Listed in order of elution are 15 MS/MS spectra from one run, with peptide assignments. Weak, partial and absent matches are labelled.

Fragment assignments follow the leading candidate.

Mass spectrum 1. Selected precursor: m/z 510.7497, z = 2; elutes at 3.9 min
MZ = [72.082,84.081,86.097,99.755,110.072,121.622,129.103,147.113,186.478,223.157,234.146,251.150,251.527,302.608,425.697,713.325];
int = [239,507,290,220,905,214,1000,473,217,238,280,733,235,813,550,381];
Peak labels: y1 at 147.11 | y2 at 234.15 | y6 at 713.33 | y7^2 at 425.70 | y1-H2O at 129.10 | imm(V) at 72.08 | imm(K-NH3) at 84.08 | imm(H) at 110.07
Hits:
- VAHGC(+57.02)YVSK | very likely, 90%
PTMs: carbamidomethylation on C5 | Share of listed intensity explained: 59% | Cleavages seen: 4 of 8 | Order not shown by the fragments: V1-A2, G4-V7

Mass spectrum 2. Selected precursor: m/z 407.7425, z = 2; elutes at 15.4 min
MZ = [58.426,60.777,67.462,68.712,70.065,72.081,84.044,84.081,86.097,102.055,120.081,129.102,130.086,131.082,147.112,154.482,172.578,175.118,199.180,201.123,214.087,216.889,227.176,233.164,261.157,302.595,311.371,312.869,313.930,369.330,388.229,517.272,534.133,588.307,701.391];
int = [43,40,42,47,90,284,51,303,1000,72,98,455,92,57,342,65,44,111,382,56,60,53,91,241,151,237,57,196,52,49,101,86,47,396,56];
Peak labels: y1 at 175.12 | y4 at 388.23 | y5 at 517.27 | y6 at 588.31 | y7 at 701.39 | b2 at 227.18 | a2 at 199.18 | imm(E-H2O) at 84.04 | imm(L/I) at 86.10 | imm(E) at 102.06
Hits:
- ILAEAAAR | very likely, 90%
PTMs: none | Share of listed intensity explained: 42% | Cleavages seen: 5 of 7 | Order not shown by the fragments: none

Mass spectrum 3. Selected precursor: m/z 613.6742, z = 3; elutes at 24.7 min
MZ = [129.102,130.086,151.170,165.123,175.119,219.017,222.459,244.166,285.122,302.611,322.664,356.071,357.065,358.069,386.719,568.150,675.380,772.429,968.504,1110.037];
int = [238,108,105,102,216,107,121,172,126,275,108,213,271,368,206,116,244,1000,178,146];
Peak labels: y1 at 175.12 | y7 at 675.38 | y8 at 772.43 | y8^2 at 386.72 | b10 at 968.50
Hits:
- IGGQKPTASQVPGSTLAAR | toss-up, 60%

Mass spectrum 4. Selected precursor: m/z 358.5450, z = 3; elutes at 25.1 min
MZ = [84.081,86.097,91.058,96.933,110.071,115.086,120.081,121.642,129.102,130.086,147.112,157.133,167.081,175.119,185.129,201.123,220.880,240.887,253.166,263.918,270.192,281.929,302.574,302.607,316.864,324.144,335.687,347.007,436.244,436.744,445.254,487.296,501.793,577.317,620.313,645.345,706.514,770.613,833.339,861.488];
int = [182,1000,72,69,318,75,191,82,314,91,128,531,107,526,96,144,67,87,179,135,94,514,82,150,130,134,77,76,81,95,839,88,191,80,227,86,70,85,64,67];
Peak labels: y1 at 147.11 | y9^2 at 445.25 | y10^2 at 501.79 | b2 at 185.13 | y1-H2O at 129.10 | y1-NH3 at 130.09 | y2-NH3 at 201.12 | y9-H2O^2 at 436.24 | y9-NH3^2 at 436.74 | a2 at 157.13 | imm(K-NH3) at 84.08 | imm(L/I) at 86.10
Hits:
- AIALESSALAK | long shot, 30%

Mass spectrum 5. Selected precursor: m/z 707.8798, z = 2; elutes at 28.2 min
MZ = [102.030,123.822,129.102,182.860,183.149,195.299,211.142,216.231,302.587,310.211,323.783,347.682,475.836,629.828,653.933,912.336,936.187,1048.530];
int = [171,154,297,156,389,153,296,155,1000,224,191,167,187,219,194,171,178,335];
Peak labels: -
Hits: not identified

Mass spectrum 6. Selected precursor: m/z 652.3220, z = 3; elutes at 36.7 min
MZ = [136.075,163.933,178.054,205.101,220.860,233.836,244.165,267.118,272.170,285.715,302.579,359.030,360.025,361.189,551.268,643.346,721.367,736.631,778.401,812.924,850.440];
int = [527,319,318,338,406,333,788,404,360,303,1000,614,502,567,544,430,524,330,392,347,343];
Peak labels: y2 at 244.17 | b3^2 at 205.10 | b5 at 551.27 | b7 at 721.37 | b7^2 at 361.19
Hits:
- HRDAAVAAFGAIM(+15.99)DGPDPK | long shot, 30%

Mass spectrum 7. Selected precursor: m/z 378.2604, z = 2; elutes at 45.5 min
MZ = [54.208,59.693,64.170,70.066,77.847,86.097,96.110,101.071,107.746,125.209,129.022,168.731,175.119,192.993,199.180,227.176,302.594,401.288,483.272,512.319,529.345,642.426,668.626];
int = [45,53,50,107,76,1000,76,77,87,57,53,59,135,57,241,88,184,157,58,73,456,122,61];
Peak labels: y1 at 175.12 | y5 at 529.35 | y6 at 642.43 | b2 at 227.18 | y5-NH3 at 512.32 | a2 at 199.18 | imm(L/I) at 86.10
Hits:
- LLIAGLR | toss-up, 55%

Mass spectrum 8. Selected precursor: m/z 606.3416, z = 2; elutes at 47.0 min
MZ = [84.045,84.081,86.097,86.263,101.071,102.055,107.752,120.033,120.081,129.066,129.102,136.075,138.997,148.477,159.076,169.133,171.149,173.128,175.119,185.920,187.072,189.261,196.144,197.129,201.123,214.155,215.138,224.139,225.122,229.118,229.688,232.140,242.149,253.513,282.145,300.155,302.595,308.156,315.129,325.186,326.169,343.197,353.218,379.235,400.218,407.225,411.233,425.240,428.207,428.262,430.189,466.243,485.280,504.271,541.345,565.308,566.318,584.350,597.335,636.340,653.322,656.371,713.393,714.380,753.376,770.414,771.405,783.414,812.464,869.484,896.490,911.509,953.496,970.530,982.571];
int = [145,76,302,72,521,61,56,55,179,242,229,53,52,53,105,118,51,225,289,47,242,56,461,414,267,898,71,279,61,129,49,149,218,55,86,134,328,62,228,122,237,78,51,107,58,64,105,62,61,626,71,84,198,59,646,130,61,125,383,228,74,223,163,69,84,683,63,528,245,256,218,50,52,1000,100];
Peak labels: y1 at 175.12 | y7 at 869.48 | y8 at 970.53 | b2 at 242.15 | b3 at 343.20 | y8-NH3 at 953.50 | b2-H2O at 224.14 | b2-NH3 at 225.12 | b3-H2O at 325.19 | b3-NH3 at 326.17 | a1 at 101.07 | a2 at 214.16 | parent-H2O^2 at 597.34 | imm(Q-NH3) at 84.05 | imm(L/I) at 86.10 | imm(F) at 120.08 | imm(Y) at 136.08
Hits:
- QITSLLYFAR | long shot, 25%
- EVAVVEVPNVR as its M+1 isotope | long shot, 15%

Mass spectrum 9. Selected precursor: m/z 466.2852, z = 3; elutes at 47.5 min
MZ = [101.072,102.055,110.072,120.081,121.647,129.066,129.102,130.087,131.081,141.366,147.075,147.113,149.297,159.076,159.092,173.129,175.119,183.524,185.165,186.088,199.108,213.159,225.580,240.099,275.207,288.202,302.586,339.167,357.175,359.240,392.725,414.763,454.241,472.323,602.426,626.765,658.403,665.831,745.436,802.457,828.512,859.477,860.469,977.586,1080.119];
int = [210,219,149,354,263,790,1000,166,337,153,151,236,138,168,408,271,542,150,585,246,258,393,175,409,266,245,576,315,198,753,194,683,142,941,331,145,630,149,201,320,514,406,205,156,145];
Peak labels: y1 at 147.11 | y2 at 275.21 | y5 at 602.43 | y7 at 828.51 | y7^2 at 414.76 | b3 at 357.18 | y1-H2O at 129.10 | y1-NH3 at 130.09 | b2-H2O at 240.10 | b3-H2O at 339.17 | a1 at 102.06 | imm(Q) at 101.07
Hits:
- EQVLVPETLLKK | very likely, 90%
PTMs: none | Share of listed intensity explained: 30% | Cleavages seen: 5 of 11 | Order not shown by the fragments: E1-V3, L4-V5, P6-E7, T8-L10

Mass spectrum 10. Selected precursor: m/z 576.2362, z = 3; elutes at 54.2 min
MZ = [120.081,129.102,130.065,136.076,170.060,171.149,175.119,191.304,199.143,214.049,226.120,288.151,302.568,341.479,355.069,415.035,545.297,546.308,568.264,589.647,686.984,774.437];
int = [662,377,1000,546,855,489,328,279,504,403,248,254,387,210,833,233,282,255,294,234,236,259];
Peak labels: -
Hits: no peptide assigned

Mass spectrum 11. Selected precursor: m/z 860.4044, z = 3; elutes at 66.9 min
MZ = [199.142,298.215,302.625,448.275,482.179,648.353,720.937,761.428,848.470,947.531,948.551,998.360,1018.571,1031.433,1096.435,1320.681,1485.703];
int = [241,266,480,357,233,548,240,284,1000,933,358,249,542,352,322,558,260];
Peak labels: -
Hits: unassigned

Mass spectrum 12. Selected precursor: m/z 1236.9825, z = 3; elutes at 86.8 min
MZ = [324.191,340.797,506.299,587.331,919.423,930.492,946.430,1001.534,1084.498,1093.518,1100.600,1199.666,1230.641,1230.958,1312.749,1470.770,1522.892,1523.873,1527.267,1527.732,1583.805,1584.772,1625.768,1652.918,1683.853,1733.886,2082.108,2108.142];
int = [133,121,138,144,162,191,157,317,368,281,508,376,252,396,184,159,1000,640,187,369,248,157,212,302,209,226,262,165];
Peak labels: -
Hits: unidentified

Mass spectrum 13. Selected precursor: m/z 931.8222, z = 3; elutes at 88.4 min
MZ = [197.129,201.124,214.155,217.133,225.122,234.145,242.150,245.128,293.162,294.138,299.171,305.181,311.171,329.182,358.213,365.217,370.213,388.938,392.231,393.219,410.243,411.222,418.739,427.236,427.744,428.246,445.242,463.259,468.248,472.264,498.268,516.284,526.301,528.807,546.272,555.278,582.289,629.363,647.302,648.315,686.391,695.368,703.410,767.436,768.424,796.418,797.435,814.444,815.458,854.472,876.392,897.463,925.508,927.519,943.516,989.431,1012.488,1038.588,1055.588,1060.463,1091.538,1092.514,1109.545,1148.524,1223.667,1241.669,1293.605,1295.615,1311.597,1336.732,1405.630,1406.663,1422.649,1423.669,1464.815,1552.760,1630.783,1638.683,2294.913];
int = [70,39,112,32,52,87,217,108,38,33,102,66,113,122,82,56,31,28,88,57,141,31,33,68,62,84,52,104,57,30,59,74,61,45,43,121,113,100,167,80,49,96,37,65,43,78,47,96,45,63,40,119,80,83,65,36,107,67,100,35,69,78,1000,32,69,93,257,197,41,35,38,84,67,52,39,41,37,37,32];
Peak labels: -
Hits: none found

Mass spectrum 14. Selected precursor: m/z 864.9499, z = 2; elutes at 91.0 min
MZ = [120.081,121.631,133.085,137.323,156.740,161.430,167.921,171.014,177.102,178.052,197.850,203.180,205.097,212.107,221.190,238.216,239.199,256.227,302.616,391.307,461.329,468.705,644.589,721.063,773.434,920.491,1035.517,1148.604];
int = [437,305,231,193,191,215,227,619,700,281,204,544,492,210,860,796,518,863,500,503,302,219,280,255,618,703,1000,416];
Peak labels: -
Hits: no peptide assigned

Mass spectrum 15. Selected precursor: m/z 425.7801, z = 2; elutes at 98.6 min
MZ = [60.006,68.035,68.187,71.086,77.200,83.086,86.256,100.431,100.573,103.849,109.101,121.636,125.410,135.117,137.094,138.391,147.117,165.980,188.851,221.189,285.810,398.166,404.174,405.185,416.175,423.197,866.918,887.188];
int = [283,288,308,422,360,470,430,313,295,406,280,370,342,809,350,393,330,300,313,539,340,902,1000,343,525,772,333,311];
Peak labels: -
Hits: not identified

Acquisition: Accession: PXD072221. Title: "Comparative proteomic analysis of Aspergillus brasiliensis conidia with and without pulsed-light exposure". The specimen is from Aspergillus brasiliensis CBS 101740. Proteins briefly migrated in SDS-PAGE, excised as a single band, cysteines alkylated, trypsin digested; label-free LC-MS/MS on a Q Exactive HF. Enzyme: trypsin. Tandem mass spectra were obtained on Q Exactive HF.